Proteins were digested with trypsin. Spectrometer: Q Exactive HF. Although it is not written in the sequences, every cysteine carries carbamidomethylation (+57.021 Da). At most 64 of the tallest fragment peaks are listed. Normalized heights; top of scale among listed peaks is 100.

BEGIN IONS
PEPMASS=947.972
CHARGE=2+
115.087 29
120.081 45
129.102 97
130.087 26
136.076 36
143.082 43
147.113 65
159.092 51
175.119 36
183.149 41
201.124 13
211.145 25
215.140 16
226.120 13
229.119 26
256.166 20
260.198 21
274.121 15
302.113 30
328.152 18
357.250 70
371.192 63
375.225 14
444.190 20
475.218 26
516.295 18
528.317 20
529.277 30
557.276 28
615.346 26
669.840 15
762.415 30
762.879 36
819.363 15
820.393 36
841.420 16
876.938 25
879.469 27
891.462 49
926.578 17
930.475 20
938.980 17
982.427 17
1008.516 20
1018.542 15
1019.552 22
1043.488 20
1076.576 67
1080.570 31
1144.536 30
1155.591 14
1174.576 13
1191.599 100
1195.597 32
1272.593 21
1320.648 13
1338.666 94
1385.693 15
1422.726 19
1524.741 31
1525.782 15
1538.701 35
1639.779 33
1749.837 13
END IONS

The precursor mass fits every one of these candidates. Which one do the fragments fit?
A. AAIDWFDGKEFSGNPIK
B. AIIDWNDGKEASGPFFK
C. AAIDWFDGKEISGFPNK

A, that is, AAIDWFDGKEFSGNPIK.

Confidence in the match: 99%
Peaks accounted for:
ion	m/z
a2	115.087
Imm-F	120.081
y1-18	129.102
y1-17	130.087
b2	143.082
y1	147.113
Imm-W	159.092
internal PI-28	183.149
internal ID-28	201.124
internal PI	211.145
internal ID	229.119
b3	256.166
y2	260.198
internal DW-28	274.121
internal DW	302.113
y3	357.250
b4	371.192
y5	528.317
a5	529.277
b5	557.276
y6	615.346
y12^2+	669.840
y7	762.415
y13^2+	762.879
b7	819.363
y14^2+	820.393
y15^2+	876.938
y8	891.462
precursor-18^2+	938.980
y9	1019.552
y10	1076.576
y11-17	1174.576
y11	1191.599
y12-18	1320.648
y12	1338.666
y13	1524.741
b14	1538.701
y14	1639.779